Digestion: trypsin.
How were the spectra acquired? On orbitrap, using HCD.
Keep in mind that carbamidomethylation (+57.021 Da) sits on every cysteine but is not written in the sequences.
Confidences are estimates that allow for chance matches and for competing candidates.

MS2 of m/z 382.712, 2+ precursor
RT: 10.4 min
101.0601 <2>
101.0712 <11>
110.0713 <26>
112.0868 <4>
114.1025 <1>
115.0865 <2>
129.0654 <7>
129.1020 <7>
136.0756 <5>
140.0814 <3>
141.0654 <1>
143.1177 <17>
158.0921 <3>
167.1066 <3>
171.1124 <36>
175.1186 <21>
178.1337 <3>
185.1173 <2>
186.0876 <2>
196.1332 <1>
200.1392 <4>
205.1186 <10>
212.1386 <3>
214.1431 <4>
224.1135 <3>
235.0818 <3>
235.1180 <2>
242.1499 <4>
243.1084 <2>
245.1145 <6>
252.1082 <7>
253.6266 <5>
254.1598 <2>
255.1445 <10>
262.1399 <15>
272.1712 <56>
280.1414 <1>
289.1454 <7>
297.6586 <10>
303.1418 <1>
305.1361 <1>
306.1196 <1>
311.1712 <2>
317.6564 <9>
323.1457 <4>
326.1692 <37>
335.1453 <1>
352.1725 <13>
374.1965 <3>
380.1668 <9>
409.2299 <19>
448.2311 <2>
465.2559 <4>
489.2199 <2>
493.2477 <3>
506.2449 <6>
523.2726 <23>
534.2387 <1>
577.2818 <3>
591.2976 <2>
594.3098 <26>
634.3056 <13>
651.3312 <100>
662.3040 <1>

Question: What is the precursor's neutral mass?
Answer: It comes to 763.409 Da, via (m/z − 1.00728) × 2.

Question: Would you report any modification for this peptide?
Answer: No modifications to list.

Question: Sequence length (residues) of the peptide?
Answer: Peptide length = 7 residues.

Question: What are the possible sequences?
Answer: LGANHPR (confident)

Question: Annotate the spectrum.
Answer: 101.0712 -> int(GA-CO) | 110.0713 -> imm. H | 112.0868 -> imm. R-NH3 | 129.0654 -> int(GA) | 143.1177 -> a2 | 158.0921 -> y1-NH3 | 171.1124 -> b2 | 175.1186 -> y1 | 186.0876 -> int(AN) | 224.1135 -> int(NH-CO) | 235.1180 -> int(HP) | 242.1499 -> b3 | 243.1084 -> int(GAN) | 252.1082 -> int(NH) | 253.6266 -> y4-NH3++ | 254.1598 -> y2-H2O | 255.1445 -> y2-NH3 | 262.1399 -> y4++ | 272.1712 -> y2 | 289.1454 -> y5-NH3++ | 297.6586 -> y5++ | 317.6564 -> y6-NH3++ | 323.1457 -> int(ANH) | 326.1692 -> y6++ | 374.1965 -> precursor-NH3++ | 380.1668 -> int(GANH) | 409.2299 -> y3 | 465.2559 -> a5 | 493.2477 -> b5 | 506.2449 -> y4-NH3 | 523.2726 -> y4 | 577.2818 -> y5-NH3 | 594.3098 -> y5 | 634.3056 -> y6-NH3 | 651.3312 -> y6

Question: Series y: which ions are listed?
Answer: y1, y2, y3, y4, y5 and y6.

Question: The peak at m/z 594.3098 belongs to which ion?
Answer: The peak at m/z 594.3098 comes from y5, that is, the last 5 residues (ANHPR), charge 1+.